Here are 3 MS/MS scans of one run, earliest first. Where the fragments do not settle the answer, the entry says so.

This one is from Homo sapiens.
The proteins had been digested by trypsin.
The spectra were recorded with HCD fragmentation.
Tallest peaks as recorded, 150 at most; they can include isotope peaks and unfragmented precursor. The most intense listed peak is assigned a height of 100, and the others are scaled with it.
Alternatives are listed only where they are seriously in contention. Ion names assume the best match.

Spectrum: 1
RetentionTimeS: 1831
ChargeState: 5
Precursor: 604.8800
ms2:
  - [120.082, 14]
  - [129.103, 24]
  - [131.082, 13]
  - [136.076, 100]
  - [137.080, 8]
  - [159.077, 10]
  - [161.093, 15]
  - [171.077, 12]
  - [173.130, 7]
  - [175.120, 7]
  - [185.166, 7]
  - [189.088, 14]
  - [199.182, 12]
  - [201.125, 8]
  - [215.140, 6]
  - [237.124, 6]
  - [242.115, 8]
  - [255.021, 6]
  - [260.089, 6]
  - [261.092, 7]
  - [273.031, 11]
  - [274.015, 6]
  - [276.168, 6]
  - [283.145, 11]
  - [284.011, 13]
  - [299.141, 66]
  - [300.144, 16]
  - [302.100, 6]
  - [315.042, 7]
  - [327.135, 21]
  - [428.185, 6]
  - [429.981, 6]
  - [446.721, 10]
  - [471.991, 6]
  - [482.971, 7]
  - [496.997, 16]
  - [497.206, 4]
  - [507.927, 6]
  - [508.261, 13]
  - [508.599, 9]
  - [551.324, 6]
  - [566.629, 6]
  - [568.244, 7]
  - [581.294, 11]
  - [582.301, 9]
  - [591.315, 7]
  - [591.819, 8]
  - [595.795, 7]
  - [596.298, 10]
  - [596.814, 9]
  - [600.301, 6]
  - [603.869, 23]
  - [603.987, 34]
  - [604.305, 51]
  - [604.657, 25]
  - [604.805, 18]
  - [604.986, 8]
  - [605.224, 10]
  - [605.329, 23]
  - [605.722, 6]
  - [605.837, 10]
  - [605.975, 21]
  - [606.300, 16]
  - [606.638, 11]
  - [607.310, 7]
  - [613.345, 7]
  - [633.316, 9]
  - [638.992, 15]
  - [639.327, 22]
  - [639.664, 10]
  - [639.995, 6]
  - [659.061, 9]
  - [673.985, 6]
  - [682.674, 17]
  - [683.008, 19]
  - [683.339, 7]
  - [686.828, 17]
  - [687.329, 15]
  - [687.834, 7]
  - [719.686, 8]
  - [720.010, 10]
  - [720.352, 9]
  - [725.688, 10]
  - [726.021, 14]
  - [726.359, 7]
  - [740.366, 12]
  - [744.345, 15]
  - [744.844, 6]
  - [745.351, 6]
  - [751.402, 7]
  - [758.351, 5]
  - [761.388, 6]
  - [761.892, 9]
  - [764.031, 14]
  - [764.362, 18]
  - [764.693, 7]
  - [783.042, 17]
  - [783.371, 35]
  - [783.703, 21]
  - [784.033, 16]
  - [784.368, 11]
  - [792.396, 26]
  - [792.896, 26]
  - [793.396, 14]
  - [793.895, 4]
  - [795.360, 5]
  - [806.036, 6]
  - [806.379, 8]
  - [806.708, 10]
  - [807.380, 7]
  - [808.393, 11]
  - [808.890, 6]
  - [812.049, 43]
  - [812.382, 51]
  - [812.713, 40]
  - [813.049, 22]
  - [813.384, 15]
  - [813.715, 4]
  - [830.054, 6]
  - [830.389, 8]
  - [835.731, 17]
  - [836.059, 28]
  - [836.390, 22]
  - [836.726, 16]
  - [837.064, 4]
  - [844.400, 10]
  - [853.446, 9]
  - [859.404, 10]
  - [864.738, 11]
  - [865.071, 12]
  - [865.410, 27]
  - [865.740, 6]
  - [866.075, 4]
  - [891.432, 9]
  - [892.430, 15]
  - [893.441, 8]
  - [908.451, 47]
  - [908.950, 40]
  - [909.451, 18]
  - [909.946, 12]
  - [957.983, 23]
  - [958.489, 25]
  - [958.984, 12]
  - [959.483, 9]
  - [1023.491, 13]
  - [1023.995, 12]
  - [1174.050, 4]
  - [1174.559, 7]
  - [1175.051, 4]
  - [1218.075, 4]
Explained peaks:
y13²⁺ 865.41
y15³⁺ +VS 639.33
y19²⁺ 1174.56
y19³⁺ 783.37
y20²⁺ +S 1218.08
b2 +YY 327.14
b3 +T 428.19
y1-H2O 129.10
b4-H2O 497.21
b5-H2O 568.24
b14-NH3²⁺ 758.35
a2 299.14
internal SGD 260.09
internal GDE 302.10
immonium Y 136.08
immonium Y iso1 137.08
a2 iso1 300.14
y15³⁺ iso1 639.66
y15³⁺ iso2 640.00
y19³⁺ iso1 783.70
y19³⁺ iso2 784.03
y19³⁺ iso3 784.37
y19²⁺ iso1 1175.05
Proposed sequence: YYTSASGDEMVSLKDYC[Carbamidomethyl]TRM[Oxidation]KENQK (confidence 55%) or YYTSASGDEM[Oxidation]VSLKDYC[Carbamidomethyl]TRMKENQK (confidence 35%)
These differ only in where the modification sits.
Taxon: Homo sapiens

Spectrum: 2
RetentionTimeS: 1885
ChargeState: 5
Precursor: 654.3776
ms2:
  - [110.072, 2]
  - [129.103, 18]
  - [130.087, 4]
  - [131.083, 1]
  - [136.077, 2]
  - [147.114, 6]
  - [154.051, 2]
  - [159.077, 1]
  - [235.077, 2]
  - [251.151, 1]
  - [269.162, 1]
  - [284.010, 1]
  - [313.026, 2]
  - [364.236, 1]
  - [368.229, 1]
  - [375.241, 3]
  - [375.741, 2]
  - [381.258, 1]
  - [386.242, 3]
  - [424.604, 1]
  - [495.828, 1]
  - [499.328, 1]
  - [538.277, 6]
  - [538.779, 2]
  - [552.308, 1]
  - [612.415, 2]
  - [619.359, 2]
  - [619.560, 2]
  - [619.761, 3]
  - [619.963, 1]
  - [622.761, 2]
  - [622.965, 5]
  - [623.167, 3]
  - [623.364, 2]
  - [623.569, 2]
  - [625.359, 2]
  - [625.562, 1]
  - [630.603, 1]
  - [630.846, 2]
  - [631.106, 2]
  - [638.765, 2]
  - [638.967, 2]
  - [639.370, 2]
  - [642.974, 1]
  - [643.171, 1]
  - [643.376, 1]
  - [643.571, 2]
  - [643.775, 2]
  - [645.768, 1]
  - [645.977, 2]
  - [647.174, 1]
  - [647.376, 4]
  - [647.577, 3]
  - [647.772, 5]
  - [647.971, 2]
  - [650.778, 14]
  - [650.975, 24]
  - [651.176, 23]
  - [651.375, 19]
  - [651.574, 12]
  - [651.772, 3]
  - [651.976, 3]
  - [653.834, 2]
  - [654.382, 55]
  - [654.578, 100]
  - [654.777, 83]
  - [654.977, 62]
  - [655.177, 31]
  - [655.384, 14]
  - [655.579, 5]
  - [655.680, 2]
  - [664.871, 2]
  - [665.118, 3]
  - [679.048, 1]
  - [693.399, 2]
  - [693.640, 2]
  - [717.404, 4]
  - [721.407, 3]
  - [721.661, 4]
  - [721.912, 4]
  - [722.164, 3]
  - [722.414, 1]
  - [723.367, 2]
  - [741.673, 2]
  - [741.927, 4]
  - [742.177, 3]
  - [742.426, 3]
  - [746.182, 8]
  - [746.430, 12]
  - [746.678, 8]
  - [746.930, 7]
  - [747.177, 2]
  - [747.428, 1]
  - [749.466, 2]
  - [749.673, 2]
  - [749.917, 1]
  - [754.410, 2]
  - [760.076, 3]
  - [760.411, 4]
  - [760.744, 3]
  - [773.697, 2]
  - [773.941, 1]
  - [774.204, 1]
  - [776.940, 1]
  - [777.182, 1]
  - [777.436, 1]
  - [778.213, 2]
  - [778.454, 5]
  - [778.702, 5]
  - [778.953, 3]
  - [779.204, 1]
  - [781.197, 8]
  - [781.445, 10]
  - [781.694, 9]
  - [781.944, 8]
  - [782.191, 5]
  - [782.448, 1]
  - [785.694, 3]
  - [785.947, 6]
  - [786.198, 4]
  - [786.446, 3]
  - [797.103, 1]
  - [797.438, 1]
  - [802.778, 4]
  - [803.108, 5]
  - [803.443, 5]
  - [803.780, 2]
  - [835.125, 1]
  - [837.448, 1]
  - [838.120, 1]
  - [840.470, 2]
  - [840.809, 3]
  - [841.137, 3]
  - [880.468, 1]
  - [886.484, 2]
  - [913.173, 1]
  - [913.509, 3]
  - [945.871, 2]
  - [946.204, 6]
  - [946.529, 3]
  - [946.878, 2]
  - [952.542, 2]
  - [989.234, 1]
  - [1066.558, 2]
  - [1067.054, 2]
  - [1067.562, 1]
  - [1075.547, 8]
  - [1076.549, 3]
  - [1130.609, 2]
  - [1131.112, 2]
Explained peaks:
y1 +K 147.11
y9³⁺ 381.26
y18³⁺ 760.08
y19³⁺ +K 802.78
y20³⁺ +L 840.47
y25⁵⁺ 622.76
y26⁵⁺ +T 642.97
b2 +GT 159.08
b4 +KV 386.24
b5 +I 499.33
b6 +L 612.42
b7 +H 749.47
b7²⁺ 375.24
b9²⁺ +LK 495.83
y1-H2O 129.10
y1-NH3 130.09
y18-H2O²⁺ 1130.61
b3-H2O 269.16
b4-H2O 368.23
a2 131.08
prec-H2O⁵⁺ 650.78
prec-NH3⁵⁺ 650.98
prec⁵⁺ 654.38
internal ILH 364.24
immonium H 110.07
immonium Y 136.08
b7²⁺ iso1 375.74
y25⁵⁺ iso1 622.97
y25⁵⁺ iso2 623.17
y25⁵⁺ iso3 623.36
y26⁵⁺ iso1 643.17
y26⁵⁺ iso2 643.38
y26⁵⁺ iso3 643.57
prec-NH3⁵⁺ iso1 651.18
prec-NH3⁵⁺ iso2 651.38
prec-NH3⁵⁺ iso3 651.57
prec⁵⁺ iso1 654.58
prec⁵⁺ iso2 654.78
prec⁵⁺ iso3 654.98
y18³⁺ iso1 760.41
y18³⁺ iso2 760.74
y19³⁺ iso1 803.11
y19³⁺ iso2 803.44
y19³⁺ iso3 803.78
y20³⁺ iso1 840.81
y20³⁺ iso2 841.14
y18-H2O²⁺ iso1 1131.11
Proposed sequence: GTKVILHLKEDQTEYLEERRVKEVVKK (confidence 90%)
Elemental formula: C145H247N41O44

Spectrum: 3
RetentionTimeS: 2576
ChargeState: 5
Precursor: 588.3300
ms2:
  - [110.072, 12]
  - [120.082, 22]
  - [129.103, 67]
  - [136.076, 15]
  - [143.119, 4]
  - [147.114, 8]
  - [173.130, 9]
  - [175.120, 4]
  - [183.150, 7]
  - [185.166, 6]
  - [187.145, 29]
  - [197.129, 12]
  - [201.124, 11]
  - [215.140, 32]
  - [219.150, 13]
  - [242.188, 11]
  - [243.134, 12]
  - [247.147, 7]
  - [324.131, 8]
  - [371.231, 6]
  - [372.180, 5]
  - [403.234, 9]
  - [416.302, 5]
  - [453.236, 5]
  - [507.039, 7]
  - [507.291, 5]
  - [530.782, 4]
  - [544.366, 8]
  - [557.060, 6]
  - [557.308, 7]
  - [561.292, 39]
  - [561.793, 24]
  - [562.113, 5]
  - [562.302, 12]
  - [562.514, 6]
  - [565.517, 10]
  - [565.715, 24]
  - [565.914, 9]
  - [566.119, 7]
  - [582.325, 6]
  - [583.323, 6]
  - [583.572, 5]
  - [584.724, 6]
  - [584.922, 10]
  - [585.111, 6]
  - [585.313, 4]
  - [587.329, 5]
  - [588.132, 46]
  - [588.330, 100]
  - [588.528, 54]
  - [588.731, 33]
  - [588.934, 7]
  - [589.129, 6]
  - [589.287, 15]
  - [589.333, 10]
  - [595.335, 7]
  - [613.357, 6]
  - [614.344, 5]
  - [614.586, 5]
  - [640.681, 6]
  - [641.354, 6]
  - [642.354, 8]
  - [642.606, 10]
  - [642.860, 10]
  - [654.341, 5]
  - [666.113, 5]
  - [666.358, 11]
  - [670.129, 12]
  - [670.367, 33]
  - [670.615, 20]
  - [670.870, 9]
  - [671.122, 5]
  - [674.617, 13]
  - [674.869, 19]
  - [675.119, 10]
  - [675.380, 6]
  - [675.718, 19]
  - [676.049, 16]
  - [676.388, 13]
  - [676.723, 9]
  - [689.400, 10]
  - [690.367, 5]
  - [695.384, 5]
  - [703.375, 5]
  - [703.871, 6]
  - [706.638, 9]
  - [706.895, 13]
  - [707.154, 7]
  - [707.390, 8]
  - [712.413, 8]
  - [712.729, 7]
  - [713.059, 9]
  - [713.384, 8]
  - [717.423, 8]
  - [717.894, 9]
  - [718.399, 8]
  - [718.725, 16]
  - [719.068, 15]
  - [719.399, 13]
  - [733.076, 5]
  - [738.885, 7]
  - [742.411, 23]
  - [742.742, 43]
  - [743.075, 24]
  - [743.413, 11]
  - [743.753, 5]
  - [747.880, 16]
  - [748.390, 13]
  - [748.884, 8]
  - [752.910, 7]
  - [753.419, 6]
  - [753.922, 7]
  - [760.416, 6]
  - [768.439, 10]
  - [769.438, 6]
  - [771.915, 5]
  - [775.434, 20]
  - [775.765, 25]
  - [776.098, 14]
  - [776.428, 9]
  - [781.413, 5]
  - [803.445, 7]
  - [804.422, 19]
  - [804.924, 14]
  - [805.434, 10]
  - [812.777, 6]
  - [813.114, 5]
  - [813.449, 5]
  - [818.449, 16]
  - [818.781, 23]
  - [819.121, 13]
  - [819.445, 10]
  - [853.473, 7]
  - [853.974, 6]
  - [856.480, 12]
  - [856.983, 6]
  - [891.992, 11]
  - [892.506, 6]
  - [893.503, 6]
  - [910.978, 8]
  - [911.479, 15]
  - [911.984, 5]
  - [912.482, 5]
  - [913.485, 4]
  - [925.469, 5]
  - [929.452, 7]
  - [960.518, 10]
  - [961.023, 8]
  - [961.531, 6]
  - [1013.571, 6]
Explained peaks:
y1 +K 147.11
y3 +LR 416.30
y4 +Q 544.37
y14²⁺ 856.48
y15²⁺ +A 891.99
y18³⁺ +GGK 675.72
y19³⁺ +E 718.73
y20³⁺ +A 742.41
y21³⁺ +V 775.43
y22³⁺ +E 818.45
y25⁵⁺ +KEL 565.52
b2 +LK 242.19
b3 +E 371.23
b5 +LE 613.36
y1-H2O 129.10
prec-NH3⁵⁺ 584.72
prec⁵⁺ 588.13
y25⁵⁺ iso1 565.72
y25⁵⁺ iso2 565.91
y25⁵⁺ iso3 566.12
prec-NH3⁵⁺ iso1 584.92
prec⁵⁺ iso1 588.33
prec⁵⁺ iso2 588.53
prec⁵⁺ iso3 588.73
y18³⁺ iso1 676.05
y18³⁺ iso2 676.39
y18³⁺ iso3 676.72
y20³⁺ iso1 742.74
y20³⁺ iso2 743.08
y20³⁺ iso3 743.41
y21³⁺ iso1 775.77
y21³⁺ iso2 776.10
y21³⁺ iso3 776.43
y22³⁺ iso1 818.78
y22³⁺ iso2 819.12
y14²⁺ iso1 856.98
Proposed sequence: LKELEVAEGGKAELERLQAEAQQLRK as its M+1 isotope (confidence 85%) or none of these (confidence 15%)
Elemental formula: C126H218N38O42 | Taxon: Homo sapiens